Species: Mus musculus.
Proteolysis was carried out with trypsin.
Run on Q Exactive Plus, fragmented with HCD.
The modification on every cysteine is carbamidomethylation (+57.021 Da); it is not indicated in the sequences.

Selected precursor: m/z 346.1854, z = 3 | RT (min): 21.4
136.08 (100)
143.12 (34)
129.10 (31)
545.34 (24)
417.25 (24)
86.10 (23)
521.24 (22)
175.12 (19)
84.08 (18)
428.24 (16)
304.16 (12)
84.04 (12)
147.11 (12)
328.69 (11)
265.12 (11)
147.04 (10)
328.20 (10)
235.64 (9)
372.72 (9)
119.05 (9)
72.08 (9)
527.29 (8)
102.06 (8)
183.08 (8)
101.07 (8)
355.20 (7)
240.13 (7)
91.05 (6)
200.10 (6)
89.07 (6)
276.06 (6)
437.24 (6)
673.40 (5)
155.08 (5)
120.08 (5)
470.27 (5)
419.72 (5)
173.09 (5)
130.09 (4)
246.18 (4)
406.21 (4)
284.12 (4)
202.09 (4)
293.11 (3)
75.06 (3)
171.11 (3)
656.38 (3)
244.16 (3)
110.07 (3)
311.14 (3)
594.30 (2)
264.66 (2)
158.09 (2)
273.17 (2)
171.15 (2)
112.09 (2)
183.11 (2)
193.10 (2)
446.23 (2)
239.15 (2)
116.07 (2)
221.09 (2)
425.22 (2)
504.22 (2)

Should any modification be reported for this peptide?
None.

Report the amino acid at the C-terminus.
Arginine, written R.

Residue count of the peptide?
8 residues long.

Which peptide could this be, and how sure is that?
YEAQKLER
Probability correct: 99%

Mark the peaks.
136.08 (immonium Y) | 545.34 (y4) | 417.25 (y3) | 86.10 (immonium L/I) | 175.12 (y1) | 84.08 (immonium K-17) | 428.24 (y7-18^2) | 304.16 (y2) | 84.04 (immonium E-18) | 328.69 (y5-17^2) | 265.12 (a2) | 328.20 (y5-18^2) | 372.72 (y6^2) | 102.06 (immonium E) | 101.07 (immonium Q) | 200.10 (internal AQ) | 437.24 (y7^2) | 673.40 (y5) | 293.11 (b2) | 656.38 (y5-17) | 264.66 (y4-17^2) | 158.09 (y1-17) | 273.17 (y4^2) | 112.09 (immonium R-17)